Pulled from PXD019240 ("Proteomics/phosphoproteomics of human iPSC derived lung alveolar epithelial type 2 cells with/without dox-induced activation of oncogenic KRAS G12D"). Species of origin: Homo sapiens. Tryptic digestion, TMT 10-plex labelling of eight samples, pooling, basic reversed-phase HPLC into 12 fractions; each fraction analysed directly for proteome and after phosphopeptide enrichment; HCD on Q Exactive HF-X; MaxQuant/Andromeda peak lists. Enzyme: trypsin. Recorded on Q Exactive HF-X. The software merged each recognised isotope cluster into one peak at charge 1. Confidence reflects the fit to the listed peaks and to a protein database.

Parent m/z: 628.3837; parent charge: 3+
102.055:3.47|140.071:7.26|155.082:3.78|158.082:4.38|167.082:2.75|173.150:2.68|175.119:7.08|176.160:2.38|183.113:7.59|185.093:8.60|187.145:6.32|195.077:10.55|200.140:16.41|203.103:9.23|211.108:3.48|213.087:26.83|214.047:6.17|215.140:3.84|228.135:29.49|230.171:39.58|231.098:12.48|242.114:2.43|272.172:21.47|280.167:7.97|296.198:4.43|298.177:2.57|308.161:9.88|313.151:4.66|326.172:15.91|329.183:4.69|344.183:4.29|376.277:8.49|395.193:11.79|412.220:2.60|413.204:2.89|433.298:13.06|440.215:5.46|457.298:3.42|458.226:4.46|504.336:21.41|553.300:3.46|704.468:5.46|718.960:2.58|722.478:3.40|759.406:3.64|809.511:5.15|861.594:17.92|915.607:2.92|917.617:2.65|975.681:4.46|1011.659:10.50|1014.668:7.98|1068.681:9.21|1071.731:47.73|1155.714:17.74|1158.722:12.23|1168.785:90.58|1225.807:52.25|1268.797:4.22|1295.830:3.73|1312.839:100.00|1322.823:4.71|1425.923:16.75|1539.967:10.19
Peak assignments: 376.28 -> y(1) +K[+229.1629] | 433.30 -> y(2) +G | 504.34 -> y(3) +A | 861.59 -> y(4) +K[+229.1629] | 1071.73 -> y(6) +PL | 1168.79 -> y(7) +P | 1225.81 -> y(8) +G | 1312.84 -> y(9) +S | 1425.92 -> y(10) +I | 1539.97 -> y(11) +N | 231.10 -> b(2) +ET | 344.18 -> b(3) +L | 458.23 -> b(4) +N | 213.09 -> b(2)-H2O | 326.17 -> b(3)-H2O | 440.22 -> b(4)-H2O | 553.30 -> b(5)-H2O | 102.06 -> a(1) | 203.10 -> a(2) | 155.08 -> internal GP | 187.15 -> internal TL-CO | 200.14 -> internal LN-CO | 215.14 -> internal TL | 228.14 -> internal LN | 242.11 -> internal SGP | 329.18 -> internal TLN | 230.17 -> whole tag
Top hit: ETLNISGPPLK[+229.1629]AGK[+229.1629]
Confidence: 99%
Alternatives: -
Chemical formula: C79[13C]8H149N19[15N]2O24
Monoisotopic mass: 1882.1293 Da
Cleavages seen: 11 of 13
Protein: Cytosol aminopeptidase (LAP3, P28838)
Location: 69-82
Residues the ladder does not order: E1-T2, P9-L10